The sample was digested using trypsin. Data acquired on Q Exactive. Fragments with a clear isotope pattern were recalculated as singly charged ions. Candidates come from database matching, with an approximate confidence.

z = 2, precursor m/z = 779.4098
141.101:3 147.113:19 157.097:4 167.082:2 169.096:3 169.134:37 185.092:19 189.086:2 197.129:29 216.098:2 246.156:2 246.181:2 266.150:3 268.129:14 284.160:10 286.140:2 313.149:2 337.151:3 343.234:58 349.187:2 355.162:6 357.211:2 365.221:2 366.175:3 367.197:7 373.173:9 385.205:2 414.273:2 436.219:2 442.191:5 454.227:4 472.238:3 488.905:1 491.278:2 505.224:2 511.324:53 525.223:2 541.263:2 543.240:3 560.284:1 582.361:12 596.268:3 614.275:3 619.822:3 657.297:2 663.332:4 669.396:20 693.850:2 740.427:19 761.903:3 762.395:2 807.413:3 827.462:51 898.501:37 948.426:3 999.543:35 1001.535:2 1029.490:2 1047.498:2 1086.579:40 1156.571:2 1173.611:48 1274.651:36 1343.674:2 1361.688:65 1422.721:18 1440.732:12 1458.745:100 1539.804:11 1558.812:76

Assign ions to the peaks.
147.113 [y1 +K] | 246.181 [y2 +V] | 343.234 [y3 +P] | 414.273 [y4 +A] | 511.324 [y5 +P] | 582.361 [y6 +A] | 669.396 [y7 +S] | 740.427 [y8 +A] | 827.462 [y9 +S] | 898.501 [y10 +A] | 999.543 [y11 +T] | 1086.579 [y12 +S] | 1173.611 [y13 +S] | 1274.651 [y14 +T] | 1361.688 [y15 +S] | 1458.745 [y16 +P] | 197.129 [b2 +VP] | 284.160 [b3 +S] | 385.205 [b4 +T] | 472.238 [b5 +S] | 1047.498 [b12] | 491.278 [y11-H2O++] | 1156.571 [y13-NH3] | 1343.674 [y15-H2O] | 1440.732 [y16-H2O] | 266.150 [b3-H2O] | 367.197 [b4-H2O] | 454.227 [b5-H2O] | 541.263 [b6-H2O] | 1029.490 [b12-H2O] | 169.134 [a2] | 357.211 [a4] | 141.101 [int(AP-CO)] | 157.097 [int(PS-CO)] | 167.082 [int(PS-H2O)] | 169.096 [int(AP)] | 185.092 [int(PS)] | 189.086 [int(ST)] | 268.129 [int(PST-H2O)] | 286.140 [int(PST)] | 365.221 [int(PAPV)] | 373.173 [int(PSTS)]

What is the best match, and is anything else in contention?
VPSTSSTASASAPAPVK (0.99)

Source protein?
Histone H1 (CELE_ZK484.3, O44895), residues 66 to 82.

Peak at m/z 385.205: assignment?
Assignment for m/z 385.205: b4, i.e. the first 4 residues (VPST), charge 1+.

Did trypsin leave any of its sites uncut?
Zero.